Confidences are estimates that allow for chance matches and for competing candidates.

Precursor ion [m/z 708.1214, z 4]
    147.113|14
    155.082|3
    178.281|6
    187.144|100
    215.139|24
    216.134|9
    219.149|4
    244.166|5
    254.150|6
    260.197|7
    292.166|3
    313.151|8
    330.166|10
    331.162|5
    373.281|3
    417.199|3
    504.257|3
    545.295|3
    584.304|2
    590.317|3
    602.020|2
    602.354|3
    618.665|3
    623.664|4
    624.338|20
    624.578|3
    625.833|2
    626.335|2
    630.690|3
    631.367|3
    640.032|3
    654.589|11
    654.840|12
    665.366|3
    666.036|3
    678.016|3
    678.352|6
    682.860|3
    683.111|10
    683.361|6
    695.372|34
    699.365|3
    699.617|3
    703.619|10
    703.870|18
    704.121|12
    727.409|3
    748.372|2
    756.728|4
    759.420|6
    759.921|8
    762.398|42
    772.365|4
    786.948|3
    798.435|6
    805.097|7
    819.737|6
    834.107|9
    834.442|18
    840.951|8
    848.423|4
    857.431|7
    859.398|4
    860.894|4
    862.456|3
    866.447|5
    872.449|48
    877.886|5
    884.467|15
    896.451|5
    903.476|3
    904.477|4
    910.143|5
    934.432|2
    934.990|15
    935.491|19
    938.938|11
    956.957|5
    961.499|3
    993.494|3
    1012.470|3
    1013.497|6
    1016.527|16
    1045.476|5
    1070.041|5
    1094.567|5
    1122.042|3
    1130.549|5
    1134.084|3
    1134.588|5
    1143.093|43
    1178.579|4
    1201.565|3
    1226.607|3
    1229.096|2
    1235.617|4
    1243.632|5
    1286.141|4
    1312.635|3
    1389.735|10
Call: TLDSKPGVYTSYKPYLNRDEEIIK
Match probability: 0.99
Formula: C128H201N31O41
Calculated mass: 2828.4596 Da
Error: -1.1 ppm
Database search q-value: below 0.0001
Assignments: [(187.144, "y3++"), (872.449, "y22+++"), (1143.093, "y19++"), (762.398, "y19+++"), (695.372, "y11++"), (215.139, "b2"), (624.338, "b6-H2O"), (935.491, "y15++ isotope"), (703.870, "precursor-NH3++++"), (834.442, "y21+++ isotope"), (1016.527, "y8"), (884.467, "y14++"), (934.990, "y15++"), (147.113, "y1"), (654.840, "y22++++ isotope"), (704.121, "precursor-NH3++++ isotope"), (654.589, "y22++++"), (330.166, "b3"), (703.619, "precursor-H2O++++"), (1389.735, "y11"), (683.111, "y23++++ isotope"), (834.107, "y21+++"), (216.134, "internal-SK"), (313.151, "internal-DSK-H2O"), (840.951, "y13++"), (759.921, "y12++ isotope"), (805.097, "y20+++"), (260.197, "y2"), (857.431, "b22+++"), (678.352, "y16+++ isotope"), (819.737, "b21+++"), (759.420, "y12++"), (683.361, "y23++++ 2nd isotope"), (798.435, "b8"), (254.150, "internal-PGV"), (910.143, "y23+++"), (1094.567, "y18++"), (1134.588, "y19-NH3++"), (331.162, "internal-DSK"), (623.664, "y15+++"), (682.860, "y23++++"), (961.499, "b9"), (417.199, "b4"), (155.082, "internal-PG"), (292.166, "internal-YK"), (699.365, "b7"), (1312.635, "b12"), (631.367, "y5"), (373.281, "y3"), (678.016, "y16+++"), (545.295, "b5"), (1134.084, "y19-H2O++"), (1229.096, "b21++"), (625.833, "y21++++")]

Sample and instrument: The study's record names Homo sapiens and Mus musculus. The sample: genotype: JMJD5 catalytically dead mutant. Enzyme used for proteolysis: trypsin. Recorded with HCD fragmentation (instrument: Orbitrap Fusion Lumos).